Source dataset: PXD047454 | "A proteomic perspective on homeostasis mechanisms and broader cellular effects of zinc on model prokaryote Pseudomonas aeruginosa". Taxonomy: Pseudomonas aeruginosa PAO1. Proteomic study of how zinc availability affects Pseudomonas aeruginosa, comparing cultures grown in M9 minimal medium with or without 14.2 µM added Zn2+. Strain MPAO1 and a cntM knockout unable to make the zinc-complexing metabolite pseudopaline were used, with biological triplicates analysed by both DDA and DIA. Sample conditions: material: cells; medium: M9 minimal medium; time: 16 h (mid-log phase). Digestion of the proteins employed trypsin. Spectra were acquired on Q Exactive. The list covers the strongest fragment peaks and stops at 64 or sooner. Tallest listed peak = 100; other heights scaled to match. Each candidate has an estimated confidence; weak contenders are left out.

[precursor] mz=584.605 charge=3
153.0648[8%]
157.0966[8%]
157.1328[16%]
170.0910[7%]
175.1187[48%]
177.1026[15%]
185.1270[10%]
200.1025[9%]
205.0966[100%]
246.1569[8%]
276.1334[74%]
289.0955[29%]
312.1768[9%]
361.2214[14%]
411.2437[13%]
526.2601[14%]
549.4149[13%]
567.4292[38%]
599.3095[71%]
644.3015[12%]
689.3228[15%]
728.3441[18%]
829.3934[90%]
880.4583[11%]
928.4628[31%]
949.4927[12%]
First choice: FGAIAGC(cam)M(ox)VTEGMVHR - 0.99
Modified residues: carbamidomethylation on C7 and oxidation on M8
Molecular formula: C73H118N22O22S3
Calculated monoisotopic mass: 1750.7953 Da
Share of listed intensity explained: 76%
Bonds covered: 9 of 15
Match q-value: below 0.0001
Taxon: Pseudomonas aeruginosa
Neutral mass: 1750.793 Da
Residues the ladder does not order: F1-G2, I4-M8, G12-M13
Peaks accounted for:
175.1187  y1
312.1768  y2
411.2437  y3
599.3095  y5
728.3441  y6
829.3934  y7
928.4628  y8
205.0966  b2
276.1334  b3
177.1026  a2
157.1328  int AI-CO
185.1270  int AI
289.0955  int AGC(cam)